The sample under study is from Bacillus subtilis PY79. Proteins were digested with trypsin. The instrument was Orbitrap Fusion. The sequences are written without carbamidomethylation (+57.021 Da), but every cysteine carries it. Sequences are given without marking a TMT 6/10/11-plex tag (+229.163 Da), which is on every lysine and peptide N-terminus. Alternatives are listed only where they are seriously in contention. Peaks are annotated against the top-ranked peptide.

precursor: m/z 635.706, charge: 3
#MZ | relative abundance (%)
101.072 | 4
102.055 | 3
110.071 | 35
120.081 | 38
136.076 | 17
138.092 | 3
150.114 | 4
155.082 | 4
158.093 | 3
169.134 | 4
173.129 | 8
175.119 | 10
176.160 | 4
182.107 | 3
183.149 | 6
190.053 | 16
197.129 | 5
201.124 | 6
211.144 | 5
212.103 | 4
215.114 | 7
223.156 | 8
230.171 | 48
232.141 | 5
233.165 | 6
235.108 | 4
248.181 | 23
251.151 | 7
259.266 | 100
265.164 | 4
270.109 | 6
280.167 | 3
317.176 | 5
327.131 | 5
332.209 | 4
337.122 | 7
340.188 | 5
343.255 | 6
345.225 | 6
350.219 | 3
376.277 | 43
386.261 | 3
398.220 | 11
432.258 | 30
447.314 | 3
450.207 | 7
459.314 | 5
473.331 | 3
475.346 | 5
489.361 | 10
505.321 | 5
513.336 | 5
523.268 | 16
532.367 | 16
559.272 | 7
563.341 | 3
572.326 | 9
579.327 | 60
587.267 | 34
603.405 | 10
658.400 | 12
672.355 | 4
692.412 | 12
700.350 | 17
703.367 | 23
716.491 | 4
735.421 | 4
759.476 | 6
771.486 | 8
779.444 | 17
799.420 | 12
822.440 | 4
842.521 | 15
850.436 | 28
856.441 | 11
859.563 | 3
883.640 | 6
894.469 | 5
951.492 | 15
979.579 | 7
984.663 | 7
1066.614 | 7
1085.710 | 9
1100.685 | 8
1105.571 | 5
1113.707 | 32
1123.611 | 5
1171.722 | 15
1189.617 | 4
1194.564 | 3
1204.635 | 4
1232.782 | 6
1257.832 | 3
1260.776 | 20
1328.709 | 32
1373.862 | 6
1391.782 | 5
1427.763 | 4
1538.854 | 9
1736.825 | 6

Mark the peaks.
- 376.277: y1
- 475.346: y2
- 532.367: y3
- 603.405: y4
- 716.491: y5
- 572.326: b3
- 703.367: b4
- 850.436: b5
- 1189.617: b8
- 822.440: a5
- 102.055: immonium E
- 120.081: immonium F
- 230.171: tag ion

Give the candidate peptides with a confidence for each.
* DNIMFPLEIAGVK	fairly high, 90%